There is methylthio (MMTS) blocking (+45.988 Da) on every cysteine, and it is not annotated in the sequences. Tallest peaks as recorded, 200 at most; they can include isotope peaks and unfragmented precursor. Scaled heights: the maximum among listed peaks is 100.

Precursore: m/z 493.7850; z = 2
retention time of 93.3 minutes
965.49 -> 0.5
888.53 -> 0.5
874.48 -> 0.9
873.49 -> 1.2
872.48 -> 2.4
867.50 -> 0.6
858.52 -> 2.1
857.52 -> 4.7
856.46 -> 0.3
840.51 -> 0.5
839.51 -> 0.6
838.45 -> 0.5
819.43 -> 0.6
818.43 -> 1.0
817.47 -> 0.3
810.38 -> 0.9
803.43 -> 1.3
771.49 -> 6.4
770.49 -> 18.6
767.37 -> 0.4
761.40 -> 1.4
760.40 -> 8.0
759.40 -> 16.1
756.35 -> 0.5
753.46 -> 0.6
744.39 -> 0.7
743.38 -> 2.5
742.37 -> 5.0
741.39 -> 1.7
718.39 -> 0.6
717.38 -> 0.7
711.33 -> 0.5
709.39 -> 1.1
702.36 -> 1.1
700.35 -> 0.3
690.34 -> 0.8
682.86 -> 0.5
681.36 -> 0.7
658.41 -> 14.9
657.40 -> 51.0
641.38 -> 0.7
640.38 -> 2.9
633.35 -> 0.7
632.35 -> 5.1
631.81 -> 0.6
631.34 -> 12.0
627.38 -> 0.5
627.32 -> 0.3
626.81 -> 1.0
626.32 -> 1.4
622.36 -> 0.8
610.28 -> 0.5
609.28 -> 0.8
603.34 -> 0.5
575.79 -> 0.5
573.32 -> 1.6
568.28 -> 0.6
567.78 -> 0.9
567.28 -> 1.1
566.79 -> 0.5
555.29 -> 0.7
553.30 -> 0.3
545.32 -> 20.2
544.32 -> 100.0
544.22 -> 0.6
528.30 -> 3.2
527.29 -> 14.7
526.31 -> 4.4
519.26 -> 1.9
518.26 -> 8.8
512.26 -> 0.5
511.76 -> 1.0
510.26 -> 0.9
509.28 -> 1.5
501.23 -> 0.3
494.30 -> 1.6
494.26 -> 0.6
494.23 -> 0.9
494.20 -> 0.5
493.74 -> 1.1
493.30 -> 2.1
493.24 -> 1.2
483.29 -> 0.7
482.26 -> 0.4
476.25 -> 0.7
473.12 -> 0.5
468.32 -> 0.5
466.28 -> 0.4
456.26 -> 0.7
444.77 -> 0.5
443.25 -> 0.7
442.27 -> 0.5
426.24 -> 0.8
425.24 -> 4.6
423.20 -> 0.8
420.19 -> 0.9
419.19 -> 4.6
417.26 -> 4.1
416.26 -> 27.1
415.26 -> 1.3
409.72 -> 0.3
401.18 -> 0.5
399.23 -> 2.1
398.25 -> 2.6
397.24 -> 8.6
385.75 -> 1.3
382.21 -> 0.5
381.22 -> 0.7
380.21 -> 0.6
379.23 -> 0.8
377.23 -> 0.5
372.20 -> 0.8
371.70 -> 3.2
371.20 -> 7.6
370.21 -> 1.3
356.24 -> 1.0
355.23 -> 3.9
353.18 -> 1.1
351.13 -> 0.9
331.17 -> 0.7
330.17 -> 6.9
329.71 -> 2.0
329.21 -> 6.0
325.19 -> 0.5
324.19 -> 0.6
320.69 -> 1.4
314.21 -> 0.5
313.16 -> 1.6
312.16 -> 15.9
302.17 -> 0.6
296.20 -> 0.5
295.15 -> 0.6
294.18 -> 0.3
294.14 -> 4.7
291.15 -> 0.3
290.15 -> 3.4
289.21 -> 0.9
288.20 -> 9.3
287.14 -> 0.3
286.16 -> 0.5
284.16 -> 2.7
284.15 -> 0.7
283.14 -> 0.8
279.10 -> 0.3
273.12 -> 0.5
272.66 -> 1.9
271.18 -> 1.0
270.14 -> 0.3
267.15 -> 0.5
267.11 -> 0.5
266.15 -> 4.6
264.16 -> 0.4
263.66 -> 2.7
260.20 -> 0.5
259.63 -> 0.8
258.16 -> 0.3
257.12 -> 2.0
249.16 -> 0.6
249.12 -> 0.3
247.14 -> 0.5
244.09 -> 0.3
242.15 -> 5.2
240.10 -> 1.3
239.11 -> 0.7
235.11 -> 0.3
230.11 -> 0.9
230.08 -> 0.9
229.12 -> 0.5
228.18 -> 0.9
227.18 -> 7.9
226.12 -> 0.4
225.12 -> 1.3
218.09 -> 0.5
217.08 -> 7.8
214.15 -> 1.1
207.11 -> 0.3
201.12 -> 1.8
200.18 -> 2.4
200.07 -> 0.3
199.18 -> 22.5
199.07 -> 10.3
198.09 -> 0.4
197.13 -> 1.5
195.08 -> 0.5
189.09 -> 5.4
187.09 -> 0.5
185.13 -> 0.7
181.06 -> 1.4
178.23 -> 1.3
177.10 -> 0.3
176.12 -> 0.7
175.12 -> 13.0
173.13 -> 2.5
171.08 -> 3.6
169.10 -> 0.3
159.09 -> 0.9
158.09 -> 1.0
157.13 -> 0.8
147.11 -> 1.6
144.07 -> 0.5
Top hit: ESLIQQLR
P(correct): 0.75
Other possibilities: ESLLQQLR [0.25]
I/L variants: identical fragment masses.
What each peak is (top candidate):
  544.32 y4
  657.40 y5
  416.26 y3
  545.32 y4 isotope
  770.49 y6
  312.16 b3-H2O
  658.41 y5 isotope
  527.29 y4-NH3
  175.12 y1
  199.07 b2-H2O
  288.20 y2
  217.08 b2
  330.17 b3
  771.49 y6 isotope
  329.21 y5++
  189.09 a2
  242.15 internal-IQ
  857.52 y7
  425.24 b4-H2O
  526.31 y4-H2O
  417.26 y3 isotope
  528.30 y4-NH3 isotope
  640.38 y5-NH3
  398.25 y3-H2O
  173.13 internal-SL-CO
  399.23 y3-NH3
  858.52 y7 isotope
  329.71 y5++ isotope
  257.12 internal-QQ
  272.66 y4++
  201.12 internal-SL
  313.16 b3-H2O isotope
  320.69 y5-NH3++
  415.26 a4
  370.21 internal-IQQ
  385.75 y6++
  214.15 internal-IQ-CO
  271.18 y2-NH3
  158.09 y1-NH3
  289.21 y2 isotope
  426.24 b4-H2O isotope
  483.29 internal-LIQQ
  681.36 b6-H2O
  331.17 b3 isotope
  443.25 b4
  641.38 y5-NH3 isotope
  176.12 y1 isotope
  839.51 y7-H2O
  302.17 a3
  753.46 y6-NH3
  314.21 internal-SLI
  840.51 y7-H2O isotope
  442.27 internal-SLIQ
  296.20 internal-SLI-H2O
  377.23 y6-NH3++
  218.09 b2 isotope
  553.30 b5-H2O
  200.07 b2-H2O isotope
Probably co-isolated: LLQLVEDR [z=2] - b2 227.18, y2 290.15, b3 355.23, y3 419.19, b4 468.32, y4 518.26, y5 631.34, y6 759.40, y7 872.48

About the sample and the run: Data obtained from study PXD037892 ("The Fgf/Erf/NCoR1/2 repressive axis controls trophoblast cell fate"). Species of origin: Mus musculus. Conditions of this sample: strain: TSGFP trophoblast stem cell line; material: trophoblast stem cells; genotype: Tbl1x-3xFlag overexpression; treatment: PD0325901; dose: 3 µM; extract: anti-FLAG co-immunoprecipitation of nuclear extract, on-bead digest; method: Orbitrap Fusion Lumos. The protease here was trypsin. Fragmented using HCD.